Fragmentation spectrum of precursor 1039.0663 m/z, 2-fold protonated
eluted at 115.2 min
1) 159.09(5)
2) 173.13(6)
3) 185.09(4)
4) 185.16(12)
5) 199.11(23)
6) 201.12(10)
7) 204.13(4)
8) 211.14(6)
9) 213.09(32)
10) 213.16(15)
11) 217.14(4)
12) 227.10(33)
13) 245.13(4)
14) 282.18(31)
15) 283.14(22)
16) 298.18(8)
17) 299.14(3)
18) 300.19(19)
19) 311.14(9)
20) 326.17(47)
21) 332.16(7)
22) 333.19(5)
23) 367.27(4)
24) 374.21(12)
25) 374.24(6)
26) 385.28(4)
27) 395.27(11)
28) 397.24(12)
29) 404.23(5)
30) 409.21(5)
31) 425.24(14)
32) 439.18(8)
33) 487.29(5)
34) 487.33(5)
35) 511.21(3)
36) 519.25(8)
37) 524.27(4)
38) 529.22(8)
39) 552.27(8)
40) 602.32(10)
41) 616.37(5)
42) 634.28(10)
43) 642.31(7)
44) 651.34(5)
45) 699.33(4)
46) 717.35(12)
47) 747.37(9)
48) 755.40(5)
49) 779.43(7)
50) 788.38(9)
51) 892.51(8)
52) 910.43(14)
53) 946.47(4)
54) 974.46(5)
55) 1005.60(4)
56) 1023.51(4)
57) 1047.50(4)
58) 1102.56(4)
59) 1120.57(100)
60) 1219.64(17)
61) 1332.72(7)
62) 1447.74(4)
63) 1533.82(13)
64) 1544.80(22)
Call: IVSLMPSNTEILYELGLGK
Estimated confidence: 99%
Mods: none
Formula: C94H157N21O29S
Theoretical neutral mass: 2076.1177 Da
Precursor mass error: +0.2 ppm
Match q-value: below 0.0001
Residues whose order the peaks leave open: I1-V2, L4-M5, P6-E10, G16-L17, G18-K19
Assignments: 204.13 = y2+, 374.24 = y4+, 487.33 = y5+, 616.37 = y6+, 779.43 = y7+, 892.51 = y8+, 1005.60 = y9+, 1533.82 = y14+, 213.16 = b2+, 300.19 = b3+, 282.18 = b3-H2O+, 395.27 = b4-H2O+, 185.16 = a2+, 299.14 = PSN internal, 332.16 = SLM internal, 529.22 = PSNTE internal, 642.31 = PSNTEI internal

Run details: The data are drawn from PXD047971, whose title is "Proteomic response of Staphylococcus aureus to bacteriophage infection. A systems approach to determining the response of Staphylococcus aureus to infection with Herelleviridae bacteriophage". Derived from Staphylococcus aureus. Digest: trypsin. Which instrument? Q Exactive HF.